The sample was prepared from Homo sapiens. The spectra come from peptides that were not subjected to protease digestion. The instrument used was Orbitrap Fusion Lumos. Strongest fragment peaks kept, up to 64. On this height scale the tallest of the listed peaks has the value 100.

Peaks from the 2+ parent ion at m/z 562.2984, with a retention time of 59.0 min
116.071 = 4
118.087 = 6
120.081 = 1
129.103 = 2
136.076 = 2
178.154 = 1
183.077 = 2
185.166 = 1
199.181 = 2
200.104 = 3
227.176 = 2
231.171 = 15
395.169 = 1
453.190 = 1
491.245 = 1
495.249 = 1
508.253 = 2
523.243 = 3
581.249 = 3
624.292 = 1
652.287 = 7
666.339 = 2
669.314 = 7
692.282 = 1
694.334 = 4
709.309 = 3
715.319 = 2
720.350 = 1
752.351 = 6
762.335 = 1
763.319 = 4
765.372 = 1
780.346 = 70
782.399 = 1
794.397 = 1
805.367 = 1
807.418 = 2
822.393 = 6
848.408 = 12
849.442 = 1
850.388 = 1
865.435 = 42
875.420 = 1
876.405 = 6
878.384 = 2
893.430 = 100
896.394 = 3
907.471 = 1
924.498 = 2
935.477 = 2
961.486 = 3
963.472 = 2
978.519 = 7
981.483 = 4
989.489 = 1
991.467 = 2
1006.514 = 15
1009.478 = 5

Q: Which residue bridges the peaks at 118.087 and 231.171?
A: Between the peaks lies a gap of 113.084, matching leucine or isoleucine (L/I), for which the residue mass is 113.084.

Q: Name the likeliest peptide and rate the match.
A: AQWHEQILV (99%)

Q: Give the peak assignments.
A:
  118.09 y1
  183.08 b2-NH3
  199.18 int(IL-CO)
  200.10 b2
  227.18 int(IL)
  231.17 y2
  395.17 int(HEQ)
  453.19 int(WHE)
  495.25 b8-NH3++
  508.25 int(HEQI)
  523.24 b4
  581.25 int(QWHE)
  624.29 a5
  652.29 b5
  752.35 a6
  762.34 b6-H2O
  763.32 b6-NH3
  780.35 b6
  865.44 a7
  875.42 b7-H2O
  876.41 b7-NH3
  893.43 b7
  907.47 y7-NH3
  924.50 y7
  978.52 a8
  989.49 b8-NH3
  1006.51 b8